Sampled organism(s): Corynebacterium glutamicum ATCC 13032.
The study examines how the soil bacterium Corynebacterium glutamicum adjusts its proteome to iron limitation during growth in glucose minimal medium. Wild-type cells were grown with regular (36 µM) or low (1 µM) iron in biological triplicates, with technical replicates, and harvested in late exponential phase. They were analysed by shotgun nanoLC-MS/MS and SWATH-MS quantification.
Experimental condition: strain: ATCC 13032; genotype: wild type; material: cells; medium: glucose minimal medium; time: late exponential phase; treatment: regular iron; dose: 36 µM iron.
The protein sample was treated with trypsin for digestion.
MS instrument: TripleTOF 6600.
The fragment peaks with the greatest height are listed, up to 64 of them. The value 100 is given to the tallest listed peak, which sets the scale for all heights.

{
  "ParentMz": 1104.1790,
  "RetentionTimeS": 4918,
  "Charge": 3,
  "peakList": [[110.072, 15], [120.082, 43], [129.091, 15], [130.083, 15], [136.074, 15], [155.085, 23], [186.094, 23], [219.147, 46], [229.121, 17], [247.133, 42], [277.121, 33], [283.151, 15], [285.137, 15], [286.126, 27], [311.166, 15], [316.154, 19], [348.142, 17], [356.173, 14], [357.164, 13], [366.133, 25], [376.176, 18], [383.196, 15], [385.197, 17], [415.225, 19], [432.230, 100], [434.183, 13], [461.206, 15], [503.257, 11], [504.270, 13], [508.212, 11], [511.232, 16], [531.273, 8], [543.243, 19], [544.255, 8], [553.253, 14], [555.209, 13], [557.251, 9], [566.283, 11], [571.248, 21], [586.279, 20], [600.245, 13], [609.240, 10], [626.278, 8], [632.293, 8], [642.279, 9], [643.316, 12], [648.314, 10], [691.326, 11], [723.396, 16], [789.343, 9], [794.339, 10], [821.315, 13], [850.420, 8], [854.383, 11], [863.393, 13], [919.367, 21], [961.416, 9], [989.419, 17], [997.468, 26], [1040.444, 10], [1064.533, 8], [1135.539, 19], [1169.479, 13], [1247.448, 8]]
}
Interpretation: VFEYDSLVVGAGAGQSYFGNDHFAEFAPGMK
P(correct): 0.60
Other contenders: none in contention
Observed mass: 3309.515 Da
Peaks accounted for:
y4 432.230
y5 503.257
y9 997.468
b3 376.176
b7 854.383
y1-NH3 130.083
a2 219.147
imm H 110.072
imm F 120.082
imm Y 136.074